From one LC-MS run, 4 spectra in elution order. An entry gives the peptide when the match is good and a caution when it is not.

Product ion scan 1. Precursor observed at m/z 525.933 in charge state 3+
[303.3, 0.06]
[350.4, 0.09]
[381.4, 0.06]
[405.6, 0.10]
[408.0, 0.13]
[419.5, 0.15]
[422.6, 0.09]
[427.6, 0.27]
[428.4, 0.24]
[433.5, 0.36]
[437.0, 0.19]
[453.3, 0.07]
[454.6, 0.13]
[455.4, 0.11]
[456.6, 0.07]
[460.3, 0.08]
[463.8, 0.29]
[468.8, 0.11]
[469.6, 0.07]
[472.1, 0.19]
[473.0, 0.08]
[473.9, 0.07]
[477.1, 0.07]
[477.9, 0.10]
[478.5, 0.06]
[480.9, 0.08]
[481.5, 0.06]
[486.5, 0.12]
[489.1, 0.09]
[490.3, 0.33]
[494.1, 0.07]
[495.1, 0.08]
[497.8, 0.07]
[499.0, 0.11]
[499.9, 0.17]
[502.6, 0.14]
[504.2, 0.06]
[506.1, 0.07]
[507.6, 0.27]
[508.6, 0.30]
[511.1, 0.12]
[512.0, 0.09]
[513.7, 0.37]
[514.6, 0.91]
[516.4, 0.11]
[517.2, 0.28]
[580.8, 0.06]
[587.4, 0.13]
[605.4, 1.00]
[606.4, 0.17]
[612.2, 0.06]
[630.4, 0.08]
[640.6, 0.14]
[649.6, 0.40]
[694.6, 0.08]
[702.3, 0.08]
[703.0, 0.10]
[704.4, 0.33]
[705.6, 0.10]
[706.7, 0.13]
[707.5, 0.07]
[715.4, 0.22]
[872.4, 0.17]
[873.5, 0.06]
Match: YDHTINQVDSLHK[+6.0201]
Assignment confidence: almost certain
Close rivals: n/a
From protein: Protein SSO1 (SSO1, P32867); Measured neutral mass: 1574.777 Da
Interpreted peaks: y4 = 490.3 | y5 +D = 605.4 | y5(2+) = 303.3 | y6 +V = 704.4 | y10(2+) = 580.8 | y11(2+) +H = 649.6 | y11(3+) = 433.5 | b4 = 517.2 | b5 +I = 630.4 | b7 +NQ = 872.4 | b7(2+) = 437.0 | b8(2+) +V = 486.5 | b10(2+) +DS = 587.4 | b5-H2O = 612.2 | y5 isotope = 606.4 | y6 isotope = 705.6 | b7 isotope = 873.5

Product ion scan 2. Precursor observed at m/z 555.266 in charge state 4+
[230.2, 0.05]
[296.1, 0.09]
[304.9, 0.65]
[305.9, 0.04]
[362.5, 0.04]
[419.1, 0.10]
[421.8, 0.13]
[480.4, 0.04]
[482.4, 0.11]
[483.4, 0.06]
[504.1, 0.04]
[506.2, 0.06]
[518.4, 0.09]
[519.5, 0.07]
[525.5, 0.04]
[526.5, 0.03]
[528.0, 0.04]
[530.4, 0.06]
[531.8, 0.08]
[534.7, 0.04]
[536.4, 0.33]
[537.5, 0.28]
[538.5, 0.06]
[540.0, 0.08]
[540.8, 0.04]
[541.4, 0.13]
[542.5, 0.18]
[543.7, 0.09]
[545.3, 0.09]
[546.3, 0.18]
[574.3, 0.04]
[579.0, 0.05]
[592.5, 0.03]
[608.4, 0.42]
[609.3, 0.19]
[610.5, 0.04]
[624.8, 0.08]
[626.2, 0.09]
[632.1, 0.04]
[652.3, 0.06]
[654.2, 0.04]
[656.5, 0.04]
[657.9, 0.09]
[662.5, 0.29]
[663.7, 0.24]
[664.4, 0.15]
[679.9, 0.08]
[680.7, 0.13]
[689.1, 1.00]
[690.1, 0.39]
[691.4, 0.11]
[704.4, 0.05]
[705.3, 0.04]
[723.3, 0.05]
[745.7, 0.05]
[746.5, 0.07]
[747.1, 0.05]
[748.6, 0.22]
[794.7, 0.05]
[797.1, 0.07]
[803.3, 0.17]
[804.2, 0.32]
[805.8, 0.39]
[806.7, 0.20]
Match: no peptide assigned
Measured neutral mass: 2217.035 Da

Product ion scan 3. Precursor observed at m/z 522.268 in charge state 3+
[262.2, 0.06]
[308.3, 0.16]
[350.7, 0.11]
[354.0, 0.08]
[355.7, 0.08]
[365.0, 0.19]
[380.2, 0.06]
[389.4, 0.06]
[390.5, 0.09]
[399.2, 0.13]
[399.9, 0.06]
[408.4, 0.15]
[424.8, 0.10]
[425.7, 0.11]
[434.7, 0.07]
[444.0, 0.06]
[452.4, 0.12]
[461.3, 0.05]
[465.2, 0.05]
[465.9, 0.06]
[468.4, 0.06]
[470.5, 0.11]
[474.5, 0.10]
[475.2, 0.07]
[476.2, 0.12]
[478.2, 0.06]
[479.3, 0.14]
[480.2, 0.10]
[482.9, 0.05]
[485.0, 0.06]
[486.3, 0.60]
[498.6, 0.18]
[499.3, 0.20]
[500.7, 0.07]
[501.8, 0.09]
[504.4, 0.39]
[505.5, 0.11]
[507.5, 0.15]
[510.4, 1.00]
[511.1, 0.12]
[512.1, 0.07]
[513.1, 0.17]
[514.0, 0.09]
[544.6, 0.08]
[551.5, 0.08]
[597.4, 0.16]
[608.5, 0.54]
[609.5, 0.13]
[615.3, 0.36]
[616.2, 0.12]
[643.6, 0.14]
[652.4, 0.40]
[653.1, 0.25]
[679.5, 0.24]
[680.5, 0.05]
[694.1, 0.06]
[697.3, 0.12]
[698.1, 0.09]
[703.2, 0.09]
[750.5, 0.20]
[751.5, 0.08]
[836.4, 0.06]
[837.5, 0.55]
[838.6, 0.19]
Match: C[+57.0215]TTDHISAAGVWLK[+6.0201]
Assignment confidence: almost certain
Close rivals: n/a
From protein: Homocitrate dehydratase, mitochondrial (ACO2, P39533); Measured neutral mass: 1563.782 Da
Interpreted peaks: y3 +WLK[+6.0201] = 452.4 | y4 +V = 551.5 | y5 +G = 608.5 | y6 +A = 679.5 | y7 +A = 750.5 | y8 +S = 837.5 | y10(2+) +HI = 544.6 | y12(2+) +TD = 652.4 | y13(2+) +T = 703.2 | b2 +C[+57.0215]T = 262.2 | b4 +TD = 478.2 | b5 +H = 615.3 | b5(2+) = 308.3 | b6(2+) +I = 365.0 | b7(2+) +S = 408.4 | b8(2+) +A = 444.0 | b9(2+) +A = 479.3 | b8-H2O(2+) = 434.7 | y5 isotope = 609.5 | b5 isotope = 616.2 | y6 isotope = 680.5 | y7 isotope = 751.5 | y8 isotope = 838.6

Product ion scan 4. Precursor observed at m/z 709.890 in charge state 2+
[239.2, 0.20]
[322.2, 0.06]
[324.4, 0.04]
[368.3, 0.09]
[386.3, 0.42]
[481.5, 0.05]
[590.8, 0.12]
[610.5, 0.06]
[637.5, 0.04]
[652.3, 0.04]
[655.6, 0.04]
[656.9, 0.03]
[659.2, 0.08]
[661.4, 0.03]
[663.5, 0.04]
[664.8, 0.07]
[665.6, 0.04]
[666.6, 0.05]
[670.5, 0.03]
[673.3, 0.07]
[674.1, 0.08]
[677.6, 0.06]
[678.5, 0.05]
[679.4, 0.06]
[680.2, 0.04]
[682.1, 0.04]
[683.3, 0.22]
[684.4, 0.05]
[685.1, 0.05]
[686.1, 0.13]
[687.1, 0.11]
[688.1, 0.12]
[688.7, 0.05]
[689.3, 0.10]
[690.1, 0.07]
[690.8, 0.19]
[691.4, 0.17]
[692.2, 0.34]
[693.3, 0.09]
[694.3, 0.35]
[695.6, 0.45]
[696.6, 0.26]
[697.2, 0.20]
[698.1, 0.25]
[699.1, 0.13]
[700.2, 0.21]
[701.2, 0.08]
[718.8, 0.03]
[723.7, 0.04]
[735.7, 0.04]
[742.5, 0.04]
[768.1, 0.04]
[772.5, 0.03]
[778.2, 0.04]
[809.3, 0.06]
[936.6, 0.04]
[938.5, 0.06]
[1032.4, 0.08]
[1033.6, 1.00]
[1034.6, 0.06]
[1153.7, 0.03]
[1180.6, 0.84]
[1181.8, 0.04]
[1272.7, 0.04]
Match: THFPNVIESQLK[+6.0201]
Assignment confidence: almost certain
Close rivals: n/a
From protein: Vacuolar protein sorting-associated protein 33 (VPS33, P20795); Measured neutral mass: 1417.765 Da
Interpreted peaks: y4 = 481.5 | y5 +E = 610.5 | y8 +NVI = 936.6 | y9 +P = 1033.6 | y10 +F = 1180.6 | y10(2+) = 590.8 | b2 +TH = 239.2 | b3 +F = 386.3 | b8 = 938.5 | b10 +SQ = 1153.7 | b3-H2O = 368.3 | b6-NH3 = 679.4 | y9 isotope = 1034.6

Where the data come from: Organism(s): Saccharomyces cerevisiae. The study looks for older proteins that are asymmetrically kept by budding yeast mother cells during division. Cells were synchronized in G1 with alpha-factor mating pheromone, then grown through one cycle while newly made proteins were labelled with a stable isotope amino acid. Mother and daughter cells were then separated and analysed in three datasets, each split into fractions. Conditions of this sample: material: mother cells; treatment: alpha-factor synchronization; time: one cell cycle after G1 release; fraction: fraction 14. Proteins were digested with trypsin. Spectrometer: LTQ Orbitrap. Expect fragment mass errors of up to 0.5 m/z.